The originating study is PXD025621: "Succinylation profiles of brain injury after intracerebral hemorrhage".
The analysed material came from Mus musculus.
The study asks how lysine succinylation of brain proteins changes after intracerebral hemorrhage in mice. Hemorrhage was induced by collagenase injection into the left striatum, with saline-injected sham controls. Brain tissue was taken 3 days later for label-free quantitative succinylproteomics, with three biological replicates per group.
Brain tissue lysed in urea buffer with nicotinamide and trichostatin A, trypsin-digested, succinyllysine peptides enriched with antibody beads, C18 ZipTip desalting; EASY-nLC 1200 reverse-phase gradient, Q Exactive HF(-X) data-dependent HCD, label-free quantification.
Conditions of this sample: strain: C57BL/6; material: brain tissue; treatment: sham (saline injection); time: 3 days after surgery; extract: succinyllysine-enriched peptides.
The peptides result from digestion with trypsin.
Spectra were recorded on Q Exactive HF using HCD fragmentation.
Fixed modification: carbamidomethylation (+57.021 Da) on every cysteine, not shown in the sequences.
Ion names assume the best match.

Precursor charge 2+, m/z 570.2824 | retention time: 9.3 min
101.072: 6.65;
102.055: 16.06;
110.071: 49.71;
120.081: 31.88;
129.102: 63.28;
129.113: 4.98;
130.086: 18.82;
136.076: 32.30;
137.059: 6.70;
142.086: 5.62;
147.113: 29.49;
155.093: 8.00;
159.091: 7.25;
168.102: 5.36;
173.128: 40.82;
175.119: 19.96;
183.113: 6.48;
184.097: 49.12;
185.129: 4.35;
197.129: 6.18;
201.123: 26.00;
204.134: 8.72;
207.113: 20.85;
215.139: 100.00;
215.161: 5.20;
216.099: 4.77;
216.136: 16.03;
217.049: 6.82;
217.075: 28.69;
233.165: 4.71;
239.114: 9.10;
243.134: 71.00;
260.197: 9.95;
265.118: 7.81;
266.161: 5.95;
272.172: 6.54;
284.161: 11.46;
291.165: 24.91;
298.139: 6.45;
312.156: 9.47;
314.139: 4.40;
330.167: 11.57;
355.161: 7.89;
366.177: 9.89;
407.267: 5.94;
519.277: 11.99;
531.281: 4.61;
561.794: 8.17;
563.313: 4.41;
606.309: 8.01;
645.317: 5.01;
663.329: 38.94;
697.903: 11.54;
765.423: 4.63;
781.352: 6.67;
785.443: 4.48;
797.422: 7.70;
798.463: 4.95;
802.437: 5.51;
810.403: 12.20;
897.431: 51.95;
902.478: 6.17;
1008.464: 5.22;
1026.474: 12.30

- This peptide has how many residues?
  Residue count: 10.

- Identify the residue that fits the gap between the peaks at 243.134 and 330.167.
  For a gap of 87.033, the match is serine (S), with residue mass 87.032.

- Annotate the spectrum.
  102.055 immonium E
120.081 immonium F
129.102 y1-H2O
130.086 y1-NH3
147.113 y1
204.134 y2
215.139 a2
243.134 b2
291.165 y3
312.156 b3-H2O
330.167 b3
519.277 y4
606.309 y5
645.317 y6-H2O
663.329 y6
810.403 y7
897.431 y8
1008.464 y9-H2O
1026.474 y9

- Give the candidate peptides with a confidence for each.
  IESFGSK(+100.02)SGK, 99%

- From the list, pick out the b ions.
  b2 and b3.

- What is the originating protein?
  Peptidyl-prolyl cis-trans isomerase F, mitochondrial (Ppif, Q99KR7), residues 183 to 192.

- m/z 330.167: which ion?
  Ion b3 is the peak at m/z 330.167: the first 3 residues (IES), charge 1+.